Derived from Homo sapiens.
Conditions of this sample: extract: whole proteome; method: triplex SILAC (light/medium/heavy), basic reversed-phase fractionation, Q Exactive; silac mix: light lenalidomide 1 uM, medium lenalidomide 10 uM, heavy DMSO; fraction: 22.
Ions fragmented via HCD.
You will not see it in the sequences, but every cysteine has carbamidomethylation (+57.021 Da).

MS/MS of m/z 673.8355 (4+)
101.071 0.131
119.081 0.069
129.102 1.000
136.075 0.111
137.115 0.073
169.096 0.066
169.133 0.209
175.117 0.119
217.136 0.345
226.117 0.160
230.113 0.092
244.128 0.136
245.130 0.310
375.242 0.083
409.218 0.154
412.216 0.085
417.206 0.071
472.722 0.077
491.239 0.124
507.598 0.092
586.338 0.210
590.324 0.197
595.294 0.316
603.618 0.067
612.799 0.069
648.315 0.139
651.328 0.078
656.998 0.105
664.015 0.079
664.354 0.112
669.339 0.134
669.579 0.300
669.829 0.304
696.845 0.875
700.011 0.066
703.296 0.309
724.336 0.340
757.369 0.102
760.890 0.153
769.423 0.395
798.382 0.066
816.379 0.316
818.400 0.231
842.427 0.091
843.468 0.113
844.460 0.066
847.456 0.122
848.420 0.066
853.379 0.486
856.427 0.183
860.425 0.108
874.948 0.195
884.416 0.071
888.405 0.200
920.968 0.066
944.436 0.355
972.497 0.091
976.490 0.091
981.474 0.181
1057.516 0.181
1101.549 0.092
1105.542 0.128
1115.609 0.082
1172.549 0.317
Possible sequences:
1. NSTREDLQLDKPASGVKEEWYAR (confident)
Formula: C116H182N34O40 | Theoretical neutral mass: 2691.3253 Da | Intensity explained: 59% | Precursor neutral mass: 2691.313 Da
Annotated peaks: 696.845 (y12^2+) | 853.379 (y6) | 944.436 (b8) | 724.336 (y5) | 1172.549 (b10) | 595.294 (y4) | 816.379 (b7) | 703.296 (b6) | 669.829 (prec-17^4+ isotope) | 669.579 (prec-17^4+) | 818.400 (y14^2+) | 874.948 (y15^2+) | 856.427 (b16^2+) | 1057.516 (b9) | 981.474 (y7) | 409.218 (y3) | 760.890 (y13^2+) | 648.315 (y11^2+) | 244.128 (internal-DK) | 669.339 (prec-18^4+) | 101.071 (imm Q) | 491.239 (y7^2+) | 175.117 (y1) | 664.354 (y17^3+ isotope) | 136.075 (imm Y) | 656.998 (b18^3+) | 507.598 (y13^3+) | 976.490 (b18-17^2+) | 412.216 (internal-DKPA) | 664.015 (y17^3+) | 472.722 (b8^2+) | 612.799 (y10^2+) | 169.096 (internal-PA) | 700.011 (b19^3+)